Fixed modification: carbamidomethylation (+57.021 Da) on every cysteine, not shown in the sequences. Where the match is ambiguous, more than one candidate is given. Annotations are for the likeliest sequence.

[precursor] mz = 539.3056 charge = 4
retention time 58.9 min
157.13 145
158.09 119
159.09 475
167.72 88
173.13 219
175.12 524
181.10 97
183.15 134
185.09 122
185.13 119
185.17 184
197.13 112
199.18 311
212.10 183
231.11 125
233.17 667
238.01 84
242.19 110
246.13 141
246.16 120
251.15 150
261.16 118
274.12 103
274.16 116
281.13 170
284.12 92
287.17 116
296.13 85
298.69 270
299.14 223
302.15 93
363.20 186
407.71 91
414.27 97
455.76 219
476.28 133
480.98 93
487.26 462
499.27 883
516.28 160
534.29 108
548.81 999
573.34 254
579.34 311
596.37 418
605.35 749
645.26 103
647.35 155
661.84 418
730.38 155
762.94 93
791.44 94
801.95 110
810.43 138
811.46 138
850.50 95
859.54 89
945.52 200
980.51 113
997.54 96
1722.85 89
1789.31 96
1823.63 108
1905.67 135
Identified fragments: 548.81 is y(9) 2+ | 499.27 is y(8) 2+ | 605.35 is y(10) 2+ | 233.17 is a(2) | 175.12 is y(1) | 159.09 is imm(W) | 596.37 is y(5) | 579.34 is y(5)-NH3 | 298.69 is y(5) 2+ | 299.14 is internal PNS | 455.76 is y(7) 2+ | 945.52 is b(9) | 212.10 is internal PN | 281.13 is internal PNS-H2O | 516.28 is b(5)-H2O | 157.13 is internal LA-CO | 246.13 is internal SW-CO | 246.16 is y(2) | 185.13 is internal LA | 158.09 is y(1)-NH3 | 261.16 is b(2) | 980.51 is y(8)-NH3 | 801.95 is y(14)-H2O 2+ | 534.29 is b(5) | 274.12 is internal SW | 997.54 is y(8)
Peptide call: FLATTPNSLLVSWQPPRAR
Match confidence: 99%
PTMs: none | Molecular formula: C99H156N28O26 | Calculated mass: 2153.1746 Da | Share of listed intensity explained: 59% | From protein: Fibronectin (FN1, P02751) | Protein positions: 2002-2020 | Species: Homo sapiens | Observed mass: 2153.193 Da

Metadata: The sample was obtained from Homo sapiens. Proteins were subjected to digestion with trypsin. The spectra were recorded on Q Exactive HF.